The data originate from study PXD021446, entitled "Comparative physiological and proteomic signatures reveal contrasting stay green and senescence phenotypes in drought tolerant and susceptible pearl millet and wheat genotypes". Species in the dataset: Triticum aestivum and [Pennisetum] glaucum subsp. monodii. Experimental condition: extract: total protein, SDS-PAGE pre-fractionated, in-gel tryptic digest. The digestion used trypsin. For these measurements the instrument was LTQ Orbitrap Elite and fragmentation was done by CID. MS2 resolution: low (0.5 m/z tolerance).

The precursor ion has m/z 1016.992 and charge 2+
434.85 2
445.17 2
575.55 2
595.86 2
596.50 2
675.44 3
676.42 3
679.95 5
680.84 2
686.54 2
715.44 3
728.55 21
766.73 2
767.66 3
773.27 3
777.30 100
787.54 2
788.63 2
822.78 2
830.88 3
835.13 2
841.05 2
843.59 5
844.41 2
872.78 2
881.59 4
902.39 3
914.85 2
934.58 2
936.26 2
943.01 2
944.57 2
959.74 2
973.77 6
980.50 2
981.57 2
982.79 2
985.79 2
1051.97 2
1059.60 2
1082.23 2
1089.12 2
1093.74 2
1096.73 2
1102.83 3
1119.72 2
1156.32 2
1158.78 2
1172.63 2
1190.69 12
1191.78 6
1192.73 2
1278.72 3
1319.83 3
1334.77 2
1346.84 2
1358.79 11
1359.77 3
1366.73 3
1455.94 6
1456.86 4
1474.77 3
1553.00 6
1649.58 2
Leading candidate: DYSDPPPAPIVDFEELTK
Match probability: 99%
Other candidates: none close
Mods: none | Elemental formula: C93H137N19O32 | Neutral mass: 2031.969 Da | Residues the ladder does not order: Y2-D4, P7-A8, I10-V11, D12-K18
Marked peaks: b6 (675.44), y12++ (679.95), y13++ (728.55), y14++ (777.30), b8 (843.59), b8 M+1 (844.41), y7 (881.59), y17++ (959.74), y9 (1093.74), y10 (1190.69), y10 M+1 (1191.78), y12 (1358.79), y12 M+1 (1359.77), y13 (1455.94), y13 M+1 (1456.86), y14 (1553.00)